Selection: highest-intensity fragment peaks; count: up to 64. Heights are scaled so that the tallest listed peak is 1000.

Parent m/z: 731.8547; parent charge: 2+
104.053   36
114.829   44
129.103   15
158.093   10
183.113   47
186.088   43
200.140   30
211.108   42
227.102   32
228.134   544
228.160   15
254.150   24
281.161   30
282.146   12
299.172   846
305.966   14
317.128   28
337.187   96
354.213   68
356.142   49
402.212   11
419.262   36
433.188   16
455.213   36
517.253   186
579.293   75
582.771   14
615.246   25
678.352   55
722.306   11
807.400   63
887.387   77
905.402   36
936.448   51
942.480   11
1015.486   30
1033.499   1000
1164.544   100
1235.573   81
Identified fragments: M immonium 104.053, y1-H2O 129.103, internal NA-CO 158.093, internal NA 186.088, a2 200.140, b2-NH3 211.108, internal PE 227.102, b2 228.134, b3-H2O 281.161, b3-NH3 282.146, b3 299.172, internal NAM 317.128, y4 419.262, internal C[+57.0215]SGK 433.188, internal PEEV 455.213, y9 2+ 517.253, y5 579.293, y10 2+ 582.771, internal PEEVC[+57.0215] 615.246, y7 807.400, y8 936.448, y9-H2O 1015.486, y9 1033.499, y10 1164.544, y11 1235.573
Proposed peptide: LNAMPEEVC[+57.0215]SGKK (confidence 99%)
Mods: carbamidomethylation on C9
Elemental formula: C60H103N17O21S2
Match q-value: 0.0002
Source protein: (R)-2-hydroxyisocaproyl-CoA dehydratase beta subunit (hadC, Q5U923)
Species: Clostridioides difficile
Observed mass: 1461.695 Da
Order not fixed by the main ion series: L1-N2, E7-V8, S10-K13

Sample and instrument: Sample organism: Clostridioides difficile 630. For digestion, trypsin was used. The peptide ions were fragmented by HCD; the mass spectrometer was Q Exactive HF.